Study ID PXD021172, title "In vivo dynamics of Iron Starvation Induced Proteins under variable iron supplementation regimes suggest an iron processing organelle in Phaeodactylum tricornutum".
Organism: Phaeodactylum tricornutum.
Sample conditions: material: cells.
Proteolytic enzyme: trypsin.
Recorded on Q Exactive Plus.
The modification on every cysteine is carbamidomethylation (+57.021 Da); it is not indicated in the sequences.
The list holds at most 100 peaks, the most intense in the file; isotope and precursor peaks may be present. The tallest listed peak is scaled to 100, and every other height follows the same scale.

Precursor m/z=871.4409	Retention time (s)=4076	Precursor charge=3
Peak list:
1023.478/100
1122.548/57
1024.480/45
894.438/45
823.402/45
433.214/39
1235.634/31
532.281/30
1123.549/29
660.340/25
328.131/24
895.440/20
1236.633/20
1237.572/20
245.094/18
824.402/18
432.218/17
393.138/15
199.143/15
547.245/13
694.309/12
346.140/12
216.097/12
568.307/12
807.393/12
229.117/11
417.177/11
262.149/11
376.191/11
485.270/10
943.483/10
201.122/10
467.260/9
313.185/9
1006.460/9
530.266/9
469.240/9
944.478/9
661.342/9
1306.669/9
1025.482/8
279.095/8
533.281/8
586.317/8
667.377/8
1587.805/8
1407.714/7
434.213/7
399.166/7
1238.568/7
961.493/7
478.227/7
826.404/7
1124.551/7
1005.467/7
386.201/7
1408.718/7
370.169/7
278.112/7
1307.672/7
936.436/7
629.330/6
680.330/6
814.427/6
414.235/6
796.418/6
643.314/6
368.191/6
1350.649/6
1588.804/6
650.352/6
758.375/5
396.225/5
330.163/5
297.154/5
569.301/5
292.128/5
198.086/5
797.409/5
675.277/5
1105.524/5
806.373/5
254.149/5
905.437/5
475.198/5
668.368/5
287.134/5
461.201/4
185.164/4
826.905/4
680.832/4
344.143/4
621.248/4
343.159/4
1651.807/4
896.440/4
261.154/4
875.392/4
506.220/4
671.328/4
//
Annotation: y2 = 262.149; y3 = 376.191; y4 = 433.214; y5 = 532.281; y6 = 660.340; y7 = 823.402; y8 = 894.438; y9 = 1023.478; y10 = 1122.548; y11 = 1235.634; y12 = 1306.669; y13 = 1407.714; y15 = 1651.807; y15++ = 826.404; b2 = 199.143; b3 = 313.185; b4 = 414.235; b5 = 485.270; b6 = 586.317; b8 = 814.427; b9 = 961.493; y6-NH3 = 643.314; y7-NH3 = 806.373; y9-H2O = 1005.467; y9-NH3 = 1006.460; y10-NH3 = 1105.524; y15-CH4SO = 1587.805; b4-H2O = 396.225; b5-H2O = 467.260; b6-H2O = 568.307; b7-H2O = 667.377; b8-H2O = 796.418; b9-H2O = 943.483; int. NT-H2O = 198.086; int. TV = 201.122; int. NT = 216.097; int. VE = 229.117; int. PM[Oxidation] = 245.094; int. NTA = 287.134; int. YQ = 292.128; int. PM[Oxidation]T-H2O = 328.131; int. TVE = 330.163; int. PM[Oxidation]T = 346.140; int. VNTA = 386.201; int. PM[Oxidation]TA = 417.177; int. PM[Oxidation]TALV = 629.330; y4 13C = 434.213; y5 13C = 533.281; y6 13C = 661.342; y7 13C = 824.402; y15++ 13C = 826.905; y8 13C = 895.440; y8 13C2 = 896.440; b9-H2O 13C = 944.478; y9 13C = 1024.480; y9 13C2 = 1025.482; y10 13C = 1123.549; y10 13C2 = 1124.551; y11 13C = 1236.633; y12 13C = 1307.672; y13 13C = 1408.718; y15-CH4SO 13C = 1588.804
Plausible peptides:
1) VVNTATVEFPM[Oxidation]TALVEAYQVGNSR - 99%
Calculated mass: 2611.2952 Da
Mass error: +2.2 ppm
Matched intensity: 77%
Neutral mass: 2611.301 Da
Stretches of unproven order: V7-E8, P10-M11, S23-R24
Looks chimeric with: GGYDLDVSELFDGNNK, charge 2, m/z 871.90; its peaks: y2 = 261.154; b3 = 278.112; b4 = 393.138; y4 = 432.218; b5 = 506.220; y5 = 547.245; b6 = 621.248; y6 = 694.309; y7 = 807.393; y8 = 936.436; y12 = 1350.649